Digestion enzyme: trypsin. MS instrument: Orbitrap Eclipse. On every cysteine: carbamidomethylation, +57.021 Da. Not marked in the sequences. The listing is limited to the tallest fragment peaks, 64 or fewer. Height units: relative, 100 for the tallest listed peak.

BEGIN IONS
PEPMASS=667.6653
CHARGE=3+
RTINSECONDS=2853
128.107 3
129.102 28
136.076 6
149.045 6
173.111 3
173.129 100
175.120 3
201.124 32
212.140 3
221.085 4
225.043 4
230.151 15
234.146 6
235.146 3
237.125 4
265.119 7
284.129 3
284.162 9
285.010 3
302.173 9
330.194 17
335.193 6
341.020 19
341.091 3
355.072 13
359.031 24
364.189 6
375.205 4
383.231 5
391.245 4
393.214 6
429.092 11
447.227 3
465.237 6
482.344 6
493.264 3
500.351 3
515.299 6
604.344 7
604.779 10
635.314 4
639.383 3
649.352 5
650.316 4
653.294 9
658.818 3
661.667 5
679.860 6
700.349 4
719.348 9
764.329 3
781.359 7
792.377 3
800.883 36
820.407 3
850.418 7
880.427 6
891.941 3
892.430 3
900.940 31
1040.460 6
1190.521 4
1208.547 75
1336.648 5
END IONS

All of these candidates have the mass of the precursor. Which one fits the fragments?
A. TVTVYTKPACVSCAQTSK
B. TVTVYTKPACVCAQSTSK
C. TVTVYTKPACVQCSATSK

C: TVTVYTKPACVQCSATSK. Totals of matched b and y ions: 14 for A, 14 for B and 16 for C.

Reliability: near certain
Peak labels: 234.146 y2, 335.193 y3, 493.264 y5, 653.294 y6, 781.359 y7, 880.427 y8, 1040.460 y9, 1208.547 y11, 604.779 y11 2+, 1336.648 y12, 719.348 y13 2+, 800.883 y14 2+, 850.418 y15 2+, 900.940 y16 2+, 201.124 b2, 302.173 b3, 129.102 y1-H2O, 764.329 y7-NH3, 1190.521 y11-H2O, 792.377 y14-NH3 2+, 891.941 y16-H2O 2+, 892.430 y16-NH3 2+, 284.162 b3-H2O, 383.231 b4-H2O, 173.129 a2, 661.667 parent-H2O 3+, 212.140 int TK-H2O, 230.151 int TK, 237.125 int YT-CO, 265.119 int YT, 364.189 int TVY, 375.205 int YTK-H2O, 393.214 int YTK, 465.237 int TVYT, 136.076 immonium Y